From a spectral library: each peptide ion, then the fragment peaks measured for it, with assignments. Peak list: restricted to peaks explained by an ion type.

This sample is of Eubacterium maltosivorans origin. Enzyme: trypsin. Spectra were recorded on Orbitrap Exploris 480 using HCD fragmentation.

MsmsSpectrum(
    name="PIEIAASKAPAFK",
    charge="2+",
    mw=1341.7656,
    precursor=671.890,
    mz=[129.10, 147.11, 183.15, 211.14, 243.13, 294.18, 340.19, 453.27, 462.27, 524.31, 533.30, 557.81, 566.83, 748.44, 819.47, 872.49, 890.51, 1003.59, 1132.63],
    relInt=[66, 28, 100, 57, 14, 25, 87, 17, 53, 17, 16, 17, 16, 26, 39, 32, 75, 22, 41],
    ion=["y1-H2O", "y1", "a2", "b2", "internal IE", "y2", "b3", "b4", "y4", "b5", "y5", "y11-H2O^2", "y11^2", "y7", "y8", "y9-H2O", "y9", "y10", "y11"]
)
Confidence in the match: 99%

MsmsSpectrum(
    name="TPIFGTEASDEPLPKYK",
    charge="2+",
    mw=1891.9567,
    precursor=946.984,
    mz=[171.11, 183.15, 199.11, 211.14, 226.15, 310.18, 312.19, 431.27, 459.26, 535.32, 745.46, 874.50, 937.97, 938.47, 1147.58, 1148.59, 1276.64, 1377.70, 1434.70, 1581.78, 1582.78, 1583.81],
    relInt=[44, 24, 51, 25, 41, 29, 78, 28, 45, 86, 36, 31, 33, 42, 26, 37, 31, 34, 100, 73, 81, 34],
    ion=["a2", "internal PI-CO", "b2", "internal PI", "internal PK", "y2", "b3", "a4", "b4", "y4", "y6", "y7", "p-H2O^2", "p-NH3^2", "y10", "y10 isotope", "y11", "y12", "y13", "y14", "y14 isotope", "b15"]
)
Confidence in the match: 99%

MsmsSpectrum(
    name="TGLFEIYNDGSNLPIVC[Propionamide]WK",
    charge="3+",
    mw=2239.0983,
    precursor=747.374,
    mz=[120.08, 136.08, 147.11, 159.08, 171.11, 183.15, 211.14, 230.08, 272.16, 274.12, 277.12, 278.12, 310.21, 318.18, 333.19, 361.13, 390.20, 393.14, 408.72, 419.23, 447.22, 450.16, 484.26, 507.24, 520.28, 530.26, 548.27, 606.31, 633.36, 643.34, 661.36, 719.40, 816.44, 824.42, 1043.56, 1053.48, 1179.52, 1293.57, 1294.55, 1311.58],
    relInt=[10, 6, 2, 3, 2, 10, 8, 4, 9, 2, 6, 3, 3, 3, 10, 3, 6, 3, 30, 4, 3, 2, 8, 27, 4, 4, 12, 21, 2, 5, 13, 10, 100, 5, 5, 4, 4, 3, 3, 4],
    ion=["imm. F", "imm. Y", "y1", "b2", "internal GL", "internal LP-CO", "internal LP", "internal ND", "b3", "internal VC[Propionamide]", "internal FE", "internal YN", "internal PIV", "internal GLF", "y2", "internal C[Propionamide]W", "internal LFE", "internal YND", "y6^2", "b4", "internal GLFE", "internal YNDG", "internal PIVC[Propionamide]", "y3", "a5", "b5-H2O", "b5", "y4", "a6", "b6-H2O", "b6", "y5", "y6", "b7", "y8", "b9", "b11-H2O", "b12-H2O", "b12-NH3", "b12"]
)
Confidence in the match: 90%

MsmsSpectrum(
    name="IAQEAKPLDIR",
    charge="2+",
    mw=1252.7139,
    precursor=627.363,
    mz=[101.07, 157.13, 175.12, 185.13, 200.10, 200.14, 201.12, 229.12, 258.11, 288.20, 313.19, 329.14, 400.18, 442.23, 454.26, 462.27, 496.24, 513.27, 526.30, 526.79, 535.30, 570.82, 613.36, 641.36, 741.46, 812.49, 941.54, 966.52, 1052.57],
    relInt=[10, 5, 6, 7, 6, 4, 5, 9, 7, 100, 11, 8, 8, 7, 4, 4, 2, 7, 12, 11, 10, 22, 49, 3, 15, 26, 22, 28, 3],
    ion=["imm. Q", "a2", "y1", "b2", "internal AQ", "internal AK", "internal LD-CO", "internal LD", "internal QE", "y2", "b3", "internal AQE", "internal AQEA", "b4", "internal KPLD", "y8-H2O^2", "b5-NH3", "b5", "y9-H2O^2", "y9-NH3^2", "y9^2", "y10^2", "y5", "b6", "y6", "y7", "y8", "b9", "y9-NH3"]
)
Confidence in the match: 99%